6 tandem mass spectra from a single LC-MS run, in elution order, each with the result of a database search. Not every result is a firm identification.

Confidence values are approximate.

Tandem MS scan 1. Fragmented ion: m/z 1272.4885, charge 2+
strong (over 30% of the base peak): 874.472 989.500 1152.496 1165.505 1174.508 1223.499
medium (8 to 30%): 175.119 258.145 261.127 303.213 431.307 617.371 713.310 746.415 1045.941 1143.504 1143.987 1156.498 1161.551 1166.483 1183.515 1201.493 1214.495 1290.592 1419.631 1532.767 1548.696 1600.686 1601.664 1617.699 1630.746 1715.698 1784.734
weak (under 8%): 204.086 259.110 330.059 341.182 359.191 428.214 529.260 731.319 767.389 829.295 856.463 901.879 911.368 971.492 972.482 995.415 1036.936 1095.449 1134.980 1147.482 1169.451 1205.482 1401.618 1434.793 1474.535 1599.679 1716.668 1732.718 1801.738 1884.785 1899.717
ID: TGVTSTS[+79.9663]DS[+79.9663]EEEGDDQEGEKKR (low, 55%) or TGVTS[+79.9663]TSDS[+79.9663]EEEGDDQEGEKKR (very low, 25%) or TGVTST[+79.9663]SDS[+79.9663]EEEGDDQEGEKKR (very low, 15%)
Observed mass: 2542.962 Da
Peaks accounted for, taking the likeliest candidate: y1 (175.119), b3 (258.145), y2 (303.213), b4-H2O (341.182), b4 (359.191), b5-H2O (428.214), y3 (431.307), b6-H2O (529.260), y5 (617.371), b8-H3PO4 (731.319), y6 (746.415), b8 (829.295), y7-H2O (856.463), y7 (874.472), y8-H2O (971.492), y8-NH3 (972.482), y8 (989.500), y10 (1161.551), parent-H3PO4++ (1223.499), y11 (1290.592), y12-H2O (1401.618), y12 (1419.631), y14-H3PO4 (1617.699), y15-H3PO4 (1732.718), y16-H3PO4 (1899.717)

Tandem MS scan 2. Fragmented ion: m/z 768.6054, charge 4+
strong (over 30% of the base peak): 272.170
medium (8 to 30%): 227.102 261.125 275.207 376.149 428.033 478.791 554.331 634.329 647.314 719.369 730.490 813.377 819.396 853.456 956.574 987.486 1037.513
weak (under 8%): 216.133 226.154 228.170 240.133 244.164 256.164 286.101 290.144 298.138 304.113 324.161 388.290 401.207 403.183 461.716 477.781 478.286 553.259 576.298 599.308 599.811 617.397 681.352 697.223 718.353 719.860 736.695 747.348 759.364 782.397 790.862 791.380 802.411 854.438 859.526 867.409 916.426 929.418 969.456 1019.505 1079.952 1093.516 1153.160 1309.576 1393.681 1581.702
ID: ATKPSPAEAPSPTASPSGDAS[+79.9663]PPATAPYDPR (moderate, 80%) or ATKPSPAEAPSPTASPS[+79.9663]GDASPPATAPYDPR (very low, 5%)
Observed mass: 3070.392 Da
Peaks accounted for, taking the likeliest candidate: y2 (272.170), internal PAE (298.138), y5++ (324.161), internal PYD (376.149), internal PSPAEA (553.259), y5 (647.314), y6 (718.353), b8 (782.397), y16-H3PO4++ (790.862), y7 (819.396), b9 (853.456), y9 (987.486), b11-H2O (1019.505), b11 (1037.513), b15 (1393.681)

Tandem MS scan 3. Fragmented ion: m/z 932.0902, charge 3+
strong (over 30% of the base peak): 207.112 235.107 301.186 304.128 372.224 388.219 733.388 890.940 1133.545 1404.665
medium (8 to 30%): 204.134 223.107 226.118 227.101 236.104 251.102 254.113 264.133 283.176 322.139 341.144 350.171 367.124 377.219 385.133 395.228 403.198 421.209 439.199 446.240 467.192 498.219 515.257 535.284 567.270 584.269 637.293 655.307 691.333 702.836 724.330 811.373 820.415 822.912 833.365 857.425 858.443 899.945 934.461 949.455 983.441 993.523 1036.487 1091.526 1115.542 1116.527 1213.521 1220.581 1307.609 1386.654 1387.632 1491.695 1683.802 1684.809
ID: AYSYVASSS[+79.9663]PPLSPSSPSESPTFSPGK (high, 95%)
Modifications: phosphorylation on S9
Chemical formula: C121H181N28O46P
Precursor mass error: +2.3 ppm
Bonds covered: 19 of 26
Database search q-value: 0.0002
Observed mass: 2793.249 Da
Peaks accounted for: y2 (204.134), a2 (207.112), internal YS-CO (223.107), b2 (235.107), internal YS (251.102), y3-H2O (283.176), y3 (301.186), b3-H2O (304.128), b3 (322.139), internal SYV (350.171), y4 (388.219), internal PPLS (395.228), internal SYVA (421.209), b4-H2O (467.192), internal PSESP (498.219), y5 (535.284), y11++ (567.270), b5 (584.269), b6-H2O (637.293), b6 (655.307), y14++ (702.836), b7-H2O (724.330), y7 (733.388), y8 (820.415), y18-H2O++ (890.940), y18++ (899.945), y19-H3PO4++ (934.461), y9 (949.455), y19++ (983.441), y10 (1036.487), y11-H2O (1115.542), y11-NH3 (1116.527), y11 (1133.545), y12 (1220.581), y13 (1307.609), y14-H2O (1386.654), y14-NH3 (1387.632), y14 (1404.665), y15 (1491.695), y17-H2O (1683.802), y17-NH3 (1684.809)

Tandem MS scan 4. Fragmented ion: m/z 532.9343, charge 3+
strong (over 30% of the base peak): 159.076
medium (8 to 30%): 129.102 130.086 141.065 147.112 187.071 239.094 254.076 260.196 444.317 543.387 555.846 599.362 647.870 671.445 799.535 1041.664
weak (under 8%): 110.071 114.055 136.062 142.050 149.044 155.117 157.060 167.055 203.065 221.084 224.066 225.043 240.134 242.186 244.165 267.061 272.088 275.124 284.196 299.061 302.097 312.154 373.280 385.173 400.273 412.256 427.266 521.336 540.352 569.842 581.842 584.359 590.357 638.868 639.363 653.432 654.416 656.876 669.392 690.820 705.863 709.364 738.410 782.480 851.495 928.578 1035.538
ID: DADSS[+79.9663]IEKQVALLK (moderate, 75%) or DADS[+79.9663]SIEKQVALLK (very low, 20%)
Observed mass: 1595.781 Da
Peaks accounted for, taking the likeliest candidate: y1-H2O (129.102), y1-NH3 (130.086), y1 (147.112), a2 (159.076), b2 (187.071), internal DS (203.065), y2-H2O (242.186), y2 (260.196), internal VAL (284.196), b3 (302.097), y3 (373.280), y7++ (400.273), internal QVAL (412.256), internal KQVA (427.266), y4 (444.317), y9++ (521.336), y5 (543.387), y10-H3PO4++ (555.846), y11-H3PO4++ (599.362), y6-NH3 (654.416), y12-H3PO4++ (656.876), y6 (671.445), y12++ (705.863), y7 (799.535), y8 (928.578), y9 (1041.664)

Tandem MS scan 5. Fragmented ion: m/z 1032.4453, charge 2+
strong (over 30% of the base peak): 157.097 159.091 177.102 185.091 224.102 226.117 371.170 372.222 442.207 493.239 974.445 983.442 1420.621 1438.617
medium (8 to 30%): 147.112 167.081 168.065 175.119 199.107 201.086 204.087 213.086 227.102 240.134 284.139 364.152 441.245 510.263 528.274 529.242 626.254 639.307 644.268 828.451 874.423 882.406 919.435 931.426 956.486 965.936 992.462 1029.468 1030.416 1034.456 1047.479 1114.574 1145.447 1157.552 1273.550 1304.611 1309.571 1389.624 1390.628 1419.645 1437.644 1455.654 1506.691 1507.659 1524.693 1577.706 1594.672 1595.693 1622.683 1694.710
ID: SPWASDFKDFQESS[+79.9663]PQK (high, 95%)
Modifications: phosphorylation on S14
Chemical formula: C89H127N22O33P
Precursor mass error: +4.2 ppm
Bonds covered: 12 of 16
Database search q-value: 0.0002
Observed mass: 2062.876 Da
Peaks accounted for: y1 (147.112), a2 (157.097), imm W (159.091), b2-H2O (167.081), b2 (185.091), internal PQ (226.117), internal PW (284.139), b3 (371.170), y3 (372.222), y4-H3PO4 (441.245), b4 (442.207), y5-H3PO4 (528.274), b5 (529.242), y5 (626.254), b6 (644.268), b8 (919.435), parent-H3PO4++ (983.442), y8 (1030.416), b9 (1034.456), y9-H3PO4 (1047.479), y9 (1145.447), y10 (1273.550), b11 (1309.571), y11 (1420.621), y12-H3PO4 (1437.644), b12 (1438.617), b13-H2O (1507.659), y13-H3PO4 (1524.693), b14-H3PO4 (1594.672), y13 (1622.683)

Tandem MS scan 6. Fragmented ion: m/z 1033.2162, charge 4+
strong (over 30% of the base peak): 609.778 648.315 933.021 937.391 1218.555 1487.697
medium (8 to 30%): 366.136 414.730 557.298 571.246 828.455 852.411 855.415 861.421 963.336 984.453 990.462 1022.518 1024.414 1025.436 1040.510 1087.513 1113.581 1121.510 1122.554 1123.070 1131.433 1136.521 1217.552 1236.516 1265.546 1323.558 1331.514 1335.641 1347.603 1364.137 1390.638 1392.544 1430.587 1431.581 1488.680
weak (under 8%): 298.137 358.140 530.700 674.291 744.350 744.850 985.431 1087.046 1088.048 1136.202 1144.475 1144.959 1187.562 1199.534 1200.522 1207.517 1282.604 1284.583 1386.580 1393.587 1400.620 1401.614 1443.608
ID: SVYSDRGGDSPDSS[+79.9663]PEEQKSVIEIPTAPMENVPSTESK (moderate, 65%) or SVYSDRGGDSPDS[+79.9663]SPEEQKSVIEIPTAPMENVPSTESK (very low, 10%) or SVYSDRGGDSPDSSPEEQKS[+79.9663]VIEIPTAPMENVPSTESK (very low, 10%)
Observed mass: 4128.836 Da
Peaks accounted for, taking the likeliest candidate: internal PME (358.140), internal PMENV (571.246), y11++ (609.778), y6 (648.315), y14++ (744.350), y14++ iso1 (744.850), y8 (861.421), b9 (937.391), y9 (990.462), b10 (1024.414), y10 (1121.510), b21++ (1144.475), y11 (1218.555), b12 (1236.516), b23++ (1265.546), b13 (1323.558), y13 (1390.638), b14-H3PO4 (1392.544), y14 (1487.697)

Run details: Organisms in this study: Macaca mulatta and Rattus norvegicus. Conditions of this sample: material: dorsolateral prefrontal cortex; time: 7 years of age; age group: young; extract: heat-stable fraction, TiO2 phosphopeptide enrichment. enzyme=trypsin. Instrument | Q Exactive.